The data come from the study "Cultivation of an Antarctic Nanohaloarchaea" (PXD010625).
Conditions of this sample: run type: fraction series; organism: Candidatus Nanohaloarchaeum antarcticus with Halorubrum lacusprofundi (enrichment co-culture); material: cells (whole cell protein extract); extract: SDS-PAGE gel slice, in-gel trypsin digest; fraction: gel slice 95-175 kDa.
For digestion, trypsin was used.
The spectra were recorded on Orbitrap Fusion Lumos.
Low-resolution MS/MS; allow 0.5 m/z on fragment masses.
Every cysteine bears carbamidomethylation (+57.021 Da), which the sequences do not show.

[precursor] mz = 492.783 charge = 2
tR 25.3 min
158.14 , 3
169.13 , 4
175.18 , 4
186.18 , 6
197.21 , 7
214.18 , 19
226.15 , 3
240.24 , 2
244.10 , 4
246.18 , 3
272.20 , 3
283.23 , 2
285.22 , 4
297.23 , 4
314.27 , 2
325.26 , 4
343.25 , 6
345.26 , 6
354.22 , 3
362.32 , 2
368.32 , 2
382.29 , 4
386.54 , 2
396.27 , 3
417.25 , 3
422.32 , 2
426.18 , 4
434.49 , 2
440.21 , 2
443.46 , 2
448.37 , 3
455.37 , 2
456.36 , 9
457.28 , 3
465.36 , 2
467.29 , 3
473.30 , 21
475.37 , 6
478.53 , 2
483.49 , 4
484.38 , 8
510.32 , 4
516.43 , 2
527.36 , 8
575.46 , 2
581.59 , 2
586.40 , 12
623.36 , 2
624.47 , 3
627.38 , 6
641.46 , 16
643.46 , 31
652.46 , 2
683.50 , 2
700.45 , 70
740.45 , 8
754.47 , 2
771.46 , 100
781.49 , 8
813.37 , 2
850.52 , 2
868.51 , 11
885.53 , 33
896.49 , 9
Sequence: VNAGGLQVAR - firm
Elemental formula: C41H73N15O13 | Calculated monoisotopic mass: 983.5512 Da | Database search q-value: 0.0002 | Measured neutral mass: 983.551 Da
Fragment annotation:
  175.18 y_1
  246.18 y_2
  345.26 y_3
  473.30 y_4
  586.40 y_5
  643.46 y_6
  700.45 y_7
  771.46 y_8
  885.53 y_9
  214.18 b_2
  285.22 b_3
  158.14 y_1-NH3
  455.37 y_4-H2O
  456.36 y_4-NH3
  868.51 y_9-NH3
  197.21 b_2-NH3
  325.26 b_4-NH3
  382.29 b_5-NH3
  623.36 b_7-NH3
  186.18 a_2
  314.27 a_4
  457.28 y_4-NH3 M+1